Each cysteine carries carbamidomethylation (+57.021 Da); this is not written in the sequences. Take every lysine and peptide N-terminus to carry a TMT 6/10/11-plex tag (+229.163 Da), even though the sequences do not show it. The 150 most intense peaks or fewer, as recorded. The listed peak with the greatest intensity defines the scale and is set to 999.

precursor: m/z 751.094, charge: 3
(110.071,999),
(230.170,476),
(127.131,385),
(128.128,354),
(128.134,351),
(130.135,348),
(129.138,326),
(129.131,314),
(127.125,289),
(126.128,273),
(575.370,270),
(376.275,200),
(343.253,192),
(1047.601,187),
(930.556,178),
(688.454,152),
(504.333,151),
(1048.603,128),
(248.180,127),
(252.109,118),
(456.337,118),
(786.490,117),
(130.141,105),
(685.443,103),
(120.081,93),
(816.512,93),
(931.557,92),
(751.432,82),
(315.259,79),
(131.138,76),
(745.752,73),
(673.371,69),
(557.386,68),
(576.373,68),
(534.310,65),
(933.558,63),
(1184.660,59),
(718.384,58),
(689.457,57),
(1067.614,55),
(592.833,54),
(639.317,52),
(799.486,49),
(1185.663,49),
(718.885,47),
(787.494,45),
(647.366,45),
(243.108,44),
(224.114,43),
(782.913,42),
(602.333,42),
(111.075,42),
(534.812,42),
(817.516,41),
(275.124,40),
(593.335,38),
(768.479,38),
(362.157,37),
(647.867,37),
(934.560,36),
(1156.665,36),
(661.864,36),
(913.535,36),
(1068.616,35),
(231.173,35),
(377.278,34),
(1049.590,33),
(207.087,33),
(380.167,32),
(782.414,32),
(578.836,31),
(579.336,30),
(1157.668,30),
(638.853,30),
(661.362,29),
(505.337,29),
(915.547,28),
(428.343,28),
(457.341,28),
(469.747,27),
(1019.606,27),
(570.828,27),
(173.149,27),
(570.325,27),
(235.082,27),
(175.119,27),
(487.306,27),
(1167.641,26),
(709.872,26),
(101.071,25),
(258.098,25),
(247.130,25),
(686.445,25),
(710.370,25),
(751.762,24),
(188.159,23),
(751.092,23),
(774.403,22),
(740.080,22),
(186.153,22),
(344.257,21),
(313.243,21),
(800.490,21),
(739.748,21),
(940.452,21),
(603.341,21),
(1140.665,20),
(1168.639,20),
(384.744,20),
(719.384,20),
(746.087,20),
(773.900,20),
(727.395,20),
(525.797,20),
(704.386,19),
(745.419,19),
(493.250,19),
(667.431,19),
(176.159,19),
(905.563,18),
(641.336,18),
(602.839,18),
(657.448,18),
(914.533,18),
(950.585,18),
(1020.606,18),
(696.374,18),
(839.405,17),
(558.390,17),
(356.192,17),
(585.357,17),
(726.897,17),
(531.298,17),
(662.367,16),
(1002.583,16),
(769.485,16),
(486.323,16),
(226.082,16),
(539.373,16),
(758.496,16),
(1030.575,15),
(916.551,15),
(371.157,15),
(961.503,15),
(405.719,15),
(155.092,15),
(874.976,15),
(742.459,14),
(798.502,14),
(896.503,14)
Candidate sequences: {"LITQTFNHHNQLAQK": 0.99}
PTMs: only the fixed ones | Elemental formula: C95[13C]8H165N27[15N]2O27 | Matched intensity: 86% | Bonds covered: 14 of 14 | Source protein: Nuclear migration protein nudC (Nudc, O35685) | Protein's organism: Mus musculus | Stretches of unproven order: none
Marked peaks:
ion	m/z
y1 +K	376.28
y2 +Q	504.33
y3 +A	575.37
y4 +L	688.45
y5 +Q	816.51
y6 +N	930.56
y7 +H	1067.61
y7²⁺	534.31
b1 +L	343.25
b2 +I	456.34
b3 +T	557.39
b4 +Q	685.44
b5 +T	786.49
b6 +F	933.56
b7 +N	1047.60
b8 +H	1184.66
b8²⁺	592.83
b9²⁺ +H	661.36
b10²⁺ +N	718.38
b11²⁺ +Q	782.41
y2-H2O	486.32
y2-NH3	487.31
y5-NH3	799.49
y6-NH3	913.54
y7-NH3²⁺	525.80
b3-H2O	539.37
b4-H2O	667.43
b5-H2O	768.48
b6-H2O	915.55
b7-NH3	1030.58
b8-NH3	1167.64
b10-NH3²⁺	709.87
b11-NH3²⁺	773.90
a1	315.26
a2	428.34
a4	657.45
a5	758.50
a6	905.56
a7	1019.61
a8	1156.67
precursor-NH3³⁺	745.42
precursor³⁺	751.09
int(NH-CO)	224.11
int(NQ)	243.11
int(HH-CO)	247.13
int(NH)	252.11
int(HH)	275.12
int(NQL)	356.19
int(HNQ)	380.17
int(HNQL)	493.25
imm. Q	101.07
imm. H	110.07
imm. F	120.08
whole tag	230.17
reporter	126.13
reporter	127.13
reporter	127.13
reporter	128.13
reporter	128.13
reporter	129.13
reporter	129.14
reporter	130.14
reporter	130.14
reporter	131.14
imm. H M+1	111.08
whole tag M+1	231.17
b1 M+1	344.26
y1 M+1	377.28
b2 M+1	457.34
y2 M+1	505.34
y7²⁺ M+1	534.81
b3 M+1	558.39
y3 M+1	576.37
b8²⁺ M+1	593.34
b9²⁺ M+1	661.86
b9²⁺ M+2	662.37
b4 M+1	686.45
y4 M+1	689.46
b10-NH3²⁺ M+1	710.37
b10²⁺ M+1	718.89
b10²⁺ M+2	719.38
b5-H2O M+1	769.49
b11-NH3²⁺ M+1	774.40
b11²⁺ M+1	782.91
b5 M+1	787.49
y5-NH3 M+1	800.49
y5 M+1	817.52
y6-NH3 M+1	914.53
b6-H2O M+1	916.55
y6 M+1	931.56
b6 M+1	934.56
a7 M+1	1020.61
b7 M+1	1048.60
y7 M+1	1068.62
a8 M+1	1157.67
b8-NH3 M+1	1168.64
b8 M+1	1185.66

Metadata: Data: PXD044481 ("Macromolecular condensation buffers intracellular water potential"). Species: Mus musculus. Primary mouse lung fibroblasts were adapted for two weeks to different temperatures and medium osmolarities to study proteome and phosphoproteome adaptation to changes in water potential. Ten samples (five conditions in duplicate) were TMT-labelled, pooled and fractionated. Sample details: material: primary lung fibroblasts; tmt channels: control, hypoosmotic, hyperosmotic, low temperature, high temperature (duplicates) mixed in one run. Proteolysis: trypsin. Spectra from Q Exactive, fragmentation method HCD.